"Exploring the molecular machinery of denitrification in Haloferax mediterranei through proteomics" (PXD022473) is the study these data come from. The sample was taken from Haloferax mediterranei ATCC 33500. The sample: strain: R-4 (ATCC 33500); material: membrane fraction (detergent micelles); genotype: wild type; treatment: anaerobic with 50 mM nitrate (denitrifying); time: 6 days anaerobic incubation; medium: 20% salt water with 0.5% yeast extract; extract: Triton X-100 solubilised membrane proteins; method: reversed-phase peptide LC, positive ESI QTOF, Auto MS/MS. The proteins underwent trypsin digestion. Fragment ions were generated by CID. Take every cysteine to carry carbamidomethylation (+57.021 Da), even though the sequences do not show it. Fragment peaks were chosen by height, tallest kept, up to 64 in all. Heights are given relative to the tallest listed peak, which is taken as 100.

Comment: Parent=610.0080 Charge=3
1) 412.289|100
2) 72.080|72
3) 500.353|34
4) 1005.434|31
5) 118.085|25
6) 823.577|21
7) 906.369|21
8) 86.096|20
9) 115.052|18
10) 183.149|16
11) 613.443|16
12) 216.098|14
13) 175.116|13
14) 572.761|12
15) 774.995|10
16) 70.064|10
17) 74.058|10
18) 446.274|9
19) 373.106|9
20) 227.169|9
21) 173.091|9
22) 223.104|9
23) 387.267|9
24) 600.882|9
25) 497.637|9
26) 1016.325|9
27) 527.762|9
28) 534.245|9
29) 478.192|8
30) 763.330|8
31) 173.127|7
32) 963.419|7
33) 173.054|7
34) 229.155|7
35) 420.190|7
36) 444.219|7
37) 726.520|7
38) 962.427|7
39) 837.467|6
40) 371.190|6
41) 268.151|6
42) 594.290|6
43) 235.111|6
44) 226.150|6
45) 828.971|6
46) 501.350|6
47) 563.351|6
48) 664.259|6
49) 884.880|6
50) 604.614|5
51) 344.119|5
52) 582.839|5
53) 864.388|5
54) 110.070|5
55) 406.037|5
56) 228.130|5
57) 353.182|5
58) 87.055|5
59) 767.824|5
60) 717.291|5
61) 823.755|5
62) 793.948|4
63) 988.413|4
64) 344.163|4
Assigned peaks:
ion	m/z
y7(2+)	412.289
imm V	72.080
y4	500.353
b11	1005.434
y7	823.577
b10	906.369
imm L/I	86.096
b1	115.052
y5	613.443
y1	175.116
imm P	70.064
y3	387.267
b6	534.245
y6	726.520
y16(2+)	828.971
imm H	110.070
a1	87.055
First choice: (carb)-AGAGPHGEEGVPLLIVLR
Estimated confidence: likely
Precursor neutral mass: 1827.002 Da